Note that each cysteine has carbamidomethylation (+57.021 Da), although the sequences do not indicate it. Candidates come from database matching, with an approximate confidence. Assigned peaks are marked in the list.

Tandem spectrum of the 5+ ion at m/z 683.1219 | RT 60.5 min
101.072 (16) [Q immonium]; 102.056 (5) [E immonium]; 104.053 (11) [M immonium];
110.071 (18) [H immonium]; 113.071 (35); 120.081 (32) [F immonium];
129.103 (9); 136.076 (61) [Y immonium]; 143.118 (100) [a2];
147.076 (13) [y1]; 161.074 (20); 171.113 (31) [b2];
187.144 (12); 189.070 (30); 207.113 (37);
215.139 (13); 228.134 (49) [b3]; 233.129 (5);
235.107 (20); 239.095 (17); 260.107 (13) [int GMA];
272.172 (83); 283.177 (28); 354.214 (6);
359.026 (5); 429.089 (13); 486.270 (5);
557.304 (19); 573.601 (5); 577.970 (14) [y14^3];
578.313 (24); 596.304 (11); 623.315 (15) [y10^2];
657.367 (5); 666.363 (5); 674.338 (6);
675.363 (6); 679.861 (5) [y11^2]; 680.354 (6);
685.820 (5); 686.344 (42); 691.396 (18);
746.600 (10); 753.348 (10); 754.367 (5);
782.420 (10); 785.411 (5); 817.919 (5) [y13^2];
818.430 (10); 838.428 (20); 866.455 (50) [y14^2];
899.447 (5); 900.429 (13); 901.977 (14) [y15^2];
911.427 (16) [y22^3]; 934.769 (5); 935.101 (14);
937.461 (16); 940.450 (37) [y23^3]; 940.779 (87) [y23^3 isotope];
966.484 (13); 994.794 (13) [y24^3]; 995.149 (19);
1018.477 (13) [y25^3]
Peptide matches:
1. GLGMAYSNCQHDFQAPYLLHGKYVKEQEQ	0.90
Molecular formula: C151H223N41O46S2
Theoretical neutral mass: 3410.5812 Da
Protein: MICOS complex subunit MIC10 (MICOS10, Q5TGZ0)
Organism: Homo sapiens

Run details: Taxonomy: Homo sapiens. Fragmentation type: HCD.